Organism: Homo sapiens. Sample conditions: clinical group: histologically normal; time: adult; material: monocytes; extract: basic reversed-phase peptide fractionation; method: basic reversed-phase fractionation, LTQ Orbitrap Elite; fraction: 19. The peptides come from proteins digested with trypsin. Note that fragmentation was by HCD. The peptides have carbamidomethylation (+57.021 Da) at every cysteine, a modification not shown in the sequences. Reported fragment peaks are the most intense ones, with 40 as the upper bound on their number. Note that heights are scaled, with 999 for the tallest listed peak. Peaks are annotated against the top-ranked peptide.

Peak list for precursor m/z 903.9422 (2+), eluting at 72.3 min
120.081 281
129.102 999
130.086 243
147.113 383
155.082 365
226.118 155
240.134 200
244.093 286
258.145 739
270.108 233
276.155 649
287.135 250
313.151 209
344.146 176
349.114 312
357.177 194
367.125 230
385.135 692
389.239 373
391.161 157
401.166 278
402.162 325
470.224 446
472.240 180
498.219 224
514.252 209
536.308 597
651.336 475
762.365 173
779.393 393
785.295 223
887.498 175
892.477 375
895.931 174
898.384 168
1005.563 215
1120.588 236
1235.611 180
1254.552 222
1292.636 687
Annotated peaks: y1 (147.113); y2 (276.155); y3 (389.239); y4 (536.308); y5 (651.336); y6 (779.393); y7 (892.477); y8 (1005.563); y9 (1120.588); y10 (1235.611); y11 (1292.636); b2 (287.135); b3 (402.162); y1-H2O (129.102); y1-NH3 (130.086); y2-H2O (258.145); y6-NH3 (762.365); b2-NH3 (270.108); b3-NH3 (385.135); b4-NH3 (498.219); b7-NH3 (785.295); b8-NH3 (898.384); b11-NH3 (1254.552); QD internal (244.093); DDL internal (344.146); LQD internal (357.177); QDF internal (391.161); DDLG internal (401.166); F immonium (120.081)
Possible sequences:
1. [Carbamyl]-KDDLGDDLLQDFIEK (prob. 99%)
PTMs: carbamylation on the N-terminus
Chemical formula: C78H123N19O30
Theoretical neutral mass: 1805.8683 Da
Precursor mass error: +0.8 ppm
Matched intensity: 80%
Bond coverage: 13 of 14
Source protein: GTPase IMAP family member 8 (GIMAP8, Q8ND71)
Protein positions: 136-150
Species: Homo sapiens
Observed mass: 1805.870 Da